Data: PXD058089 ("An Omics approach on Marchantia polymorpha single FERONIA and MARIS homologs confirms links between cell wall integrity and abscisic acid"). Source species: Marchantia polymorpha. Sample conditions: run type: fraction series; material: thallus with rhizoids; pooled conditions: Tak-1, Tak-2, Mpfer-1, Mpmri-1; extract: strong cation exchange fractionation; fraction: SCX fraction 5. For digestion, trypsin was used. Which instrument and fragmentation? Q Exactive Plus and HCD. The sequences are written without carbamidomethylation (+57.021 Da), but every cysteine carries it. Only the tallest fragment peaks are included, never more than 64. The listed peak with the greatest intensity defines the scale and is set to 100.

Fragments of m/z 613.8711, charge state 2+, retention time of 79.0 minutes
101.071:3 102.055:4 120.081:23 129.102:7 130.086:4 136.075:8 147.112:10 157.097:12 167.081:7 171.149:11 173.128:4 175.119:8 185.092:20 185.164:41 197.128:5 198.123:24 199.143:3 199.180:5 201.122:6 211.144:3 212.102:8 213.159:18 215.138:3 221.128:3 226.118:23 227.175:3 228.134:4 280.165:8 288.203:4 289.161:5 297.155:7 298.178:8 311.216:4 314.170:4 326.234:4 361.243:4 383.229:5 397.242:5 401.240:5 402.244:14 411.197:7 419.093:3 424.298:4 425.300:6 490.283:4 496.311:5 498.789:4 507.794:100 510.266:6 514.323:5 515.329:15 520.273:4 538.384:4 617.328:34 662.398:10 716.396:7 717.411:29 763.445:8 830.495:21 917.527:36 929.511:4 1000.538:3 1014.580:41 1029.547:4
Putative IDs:
  VLPSIVQETLK, probability 0.99
Mods: none; Precursor mass error: -0.4 ppm; Intensity explained: 58%; Cleavages seen: 7 of 10; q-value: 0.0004; Precursor neutral mass: 1225.728 Da
Explained peaks:
  101.07 imm(Q)
  102.06 imm(E)
  129.10 y1-H2O
  130.09 y1-NH3
  147.11 y1
  157.10 int PS-CO
  167.08 int PS-H2O
  173.13 int SI-CO
  185.09 int PS
  185.16 a2
  197.13 int TL-H2O
  201.12 int SI
  211.14 int LP
  213.16 b2
  215.14 int TL
  228.13 int VQ
  280.17 int LPS-H2O
  298.18 int LPS
  361.24 y3
  397.24 b4
  490.28 y4
  498.79 y9-H2O(2+)
  507.79 y9(2+)
  717.41 y6
  830.50 y7
  917.53 y8
  1014.58 y9